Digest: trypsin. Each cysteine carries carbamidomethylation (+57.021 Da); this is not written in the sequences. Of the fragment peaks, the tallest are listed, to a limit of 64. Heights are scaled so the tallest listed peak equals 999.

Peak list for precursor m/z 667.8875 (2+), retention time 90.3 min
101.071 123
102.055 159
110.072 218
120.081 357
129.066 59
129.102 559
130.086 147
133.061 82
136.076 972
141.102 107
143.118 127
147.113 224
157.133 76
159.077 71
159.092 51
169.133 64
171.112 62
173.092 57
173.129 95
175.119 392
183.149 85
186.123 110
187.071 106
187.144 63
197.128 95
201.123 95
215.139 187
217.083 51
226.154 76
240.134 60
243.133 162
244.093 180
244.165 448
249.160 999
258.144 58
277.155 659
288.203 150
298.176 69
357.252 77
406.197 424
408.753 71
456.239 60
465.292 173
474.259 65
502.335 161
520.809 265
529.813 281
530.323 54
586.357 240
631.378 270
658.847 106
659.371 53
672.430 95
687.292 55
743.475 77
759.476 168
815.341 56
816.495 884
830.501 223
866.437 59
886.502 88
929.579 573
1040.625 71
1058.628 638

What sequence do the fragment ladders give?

Precursor m/z 667.8875 at 2+ works out to 1333.760 Da neutral mass.

From the C-terminus, the y series, with water plus one proton (19.018) as its origin:
y1 175.119: +156.101 = R
y2 288.203: +113.084 = L/I
y4 502.335: +214.132 = tentatively L/I + T, order unknown
y5 631.378: +129.043 = E
y6 759.476: +128.098 = K
y7 816.495: +57.019 = G
y8 929.579: +113.084 = L/I
y9 1058.628: +129.049 = E
The last y ion falls 276.14 short of MH+, which corresponds to tentatively L/I + Y, order unknown

b series from the N-terminal end, starting value H+ (1.007):
b2 277.155: +276.148 = tentatively L/I + Y, order unknown
b3 406.197: +129.042 = E

Reading, N- to C-terminus: [gap 276.148]ELGKE[gap 214.132]LR (unresolved stretches are given as masses). Mass does not tell L from I, so L stands for either.

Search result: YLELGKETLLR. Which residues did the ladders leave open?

276.148 = YL (calculated 276.147)
214.132 = TL (calculated 214.132)
Peptide mass: 1333.761 Da (calculated).

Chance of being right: 85%
Next best: YLEIGKETLLR, probability 10%
Peak labels, taking the likeliest candidate:
- 175.12: y(1)
- 288.20: y(2)
- 502.34: y(4)
- 631.38: y(5)
- 759.48: y(6)
- 816.50: y(7)
- 408.75: y(7) 2+
- 929.58: y(8)
- 465.29: y(8) 2+
- 1058.63: y(9)
- 529.81: y(9) 2+
- 586.36: y(10) 2+
- 277.16: b(2)
- 406.20: b(3)
- 520.81: y(9)-H2O 2+
- 249.16: a(2)
- 659.37: precursor-NH3 2+
- 143.12: int LG-CO
- 171.11: int LG
- 186.12: int GK
- 187.14: int TL-CO
- 197.13: int TL-H2O
- 215.14: int TL
- 240.13: int KE-H2O
- 243.13: int LE
- 258.14: int KE
- 102.06: immonium E
- 136.08: immonium Y